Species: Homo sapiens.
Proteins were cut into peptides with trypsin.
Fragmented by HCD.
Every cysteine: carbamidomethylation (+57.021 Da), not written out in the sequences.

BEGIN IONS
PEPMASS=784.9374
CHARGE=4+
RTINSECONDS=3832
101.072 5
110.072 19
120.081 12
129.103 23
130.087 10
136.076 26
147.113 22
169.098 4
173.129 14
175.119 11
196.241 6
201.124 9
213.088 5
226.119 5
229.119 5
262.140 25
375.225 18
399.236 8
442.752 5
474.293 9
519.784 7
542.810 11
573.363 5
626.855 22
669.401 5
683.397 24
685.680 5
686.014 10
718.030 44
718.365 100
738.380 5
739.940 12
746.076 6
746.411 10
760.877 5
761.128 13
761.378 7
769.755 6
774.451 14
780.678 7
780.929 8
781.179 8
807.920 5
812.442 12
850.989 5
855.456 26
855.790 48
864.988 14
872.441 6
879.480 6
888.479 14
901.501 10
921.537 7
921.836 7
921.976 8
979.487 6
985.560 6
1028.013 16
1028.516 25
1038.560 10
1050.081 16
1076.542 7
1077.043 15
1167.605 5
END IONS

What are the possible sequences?
1) RRELLESISPALLSYLQEHAQEVVLDK [99%]

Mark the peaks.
[(101.07, "Imm-Q"), (110.07, "Imm-H"), (129.10, "y1-H2O+"), (130.09, "y1-NH3+"), (136.08, "Imm-Y"), (147.11, "y1+"), (169.10, "internal PA"), (173.13, "internal SI-CO"), (201.12, "internal SI"), (229.12, "internal EV"), (262.14, "y2+"), (375.23, "y3+"), (399.24, "b6++"), (442.75, "b7++"), (474.29, "y4+"), (519.78, "y9++"), (542.81, "b9++"), (573.36, "y5+"), (626.86, "b11++"), (683.40, "b12++"), (739.94, "b13++"), (746.08, "b19+++"), (746.41, "b19+++ 13C"), (769.76, "b20+++"), (774.45, "b14-H2O++"), (780.68, "parent-NH3++++"), (780.93, "parent-NH3++++ 13C"), (781.18, "parent-NH3++++ 13C2"), (812.44, "b21+++"), (855.46, "b22+++"), (855.79, "b22+++ 13C"), (864.99, "b15++"), (888.48, "b23+++"), (901.50, "y8+"), (921.54, "b16++"), (985.56, "b17++"), (1038.56, "y9+"), (1050.08, "b18++"), (1167.61, "y10+")]